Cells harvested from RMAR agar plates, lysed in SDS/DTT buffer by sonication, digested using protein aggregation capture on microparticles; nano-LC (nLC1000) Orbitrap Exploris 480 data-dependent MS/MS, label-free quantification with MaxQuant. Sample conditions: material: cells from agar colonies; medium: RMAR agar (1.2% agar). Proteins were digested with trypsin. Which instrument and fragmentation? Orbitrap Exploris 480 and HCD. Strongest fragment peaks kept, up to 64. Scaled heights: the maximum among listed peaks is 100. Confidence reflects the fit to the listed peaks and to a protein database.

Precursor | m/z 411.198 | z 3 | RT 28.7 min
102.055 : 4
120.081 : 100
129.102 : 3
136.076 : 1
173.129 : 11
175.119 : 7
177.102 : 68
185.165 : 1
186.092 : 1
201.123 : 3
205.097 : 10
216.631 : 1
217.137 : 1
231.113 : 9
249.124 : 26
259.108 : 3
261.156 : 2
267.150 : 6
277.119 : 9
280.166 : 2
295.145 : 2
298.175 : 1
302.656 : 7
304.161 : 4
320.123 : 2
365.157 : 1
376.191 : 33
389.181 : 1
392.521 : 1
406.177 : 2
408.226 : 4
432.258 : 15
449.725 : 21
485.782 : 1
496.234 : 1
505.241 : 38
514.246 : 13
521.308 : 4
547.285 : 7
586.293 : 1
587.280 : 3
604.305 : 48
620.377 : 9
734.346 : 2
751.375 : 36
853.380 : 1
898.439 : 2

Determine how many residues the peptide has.
The peptide is 10 residues long.

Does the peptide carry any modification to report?
No.

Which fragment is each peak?
y1 175.119
y2 304.161
y3 432.258
y3++ 216.631
y4 547.285
y5 604.305
y5++ 302.656
y6 751.375
y6++ 376.191
y7 898.439
y7++ 449.725
y8++ 514.246
b2 205.097
y5-H2O 586.293
y5-NH3 587.280
y6-NH3 734.346
y8-H2O++ 505.241
a2 177.102
int. FE-CO 249.124
int. FE-H2O 259.108
int. FF-CO 267.150
int. FE 277.119
int. FF 295.145
int. FGD 320.123
Imm-E 102.055
Imm-F 120.081

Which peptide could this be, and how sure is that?
GFEFFGDKER
Conf.: 0.99

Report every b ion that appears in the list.
b2.

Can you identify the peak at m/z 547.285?
That peak, m/z 547.285, is y4: the last 4 residues (DKER), charge 1+.

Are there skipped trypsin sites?
The peptide has 1, after K8.

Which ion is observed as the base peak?
You are looking at Imm-F at m/z 120.081, which corresponds to the immonium ion of phenylalanine.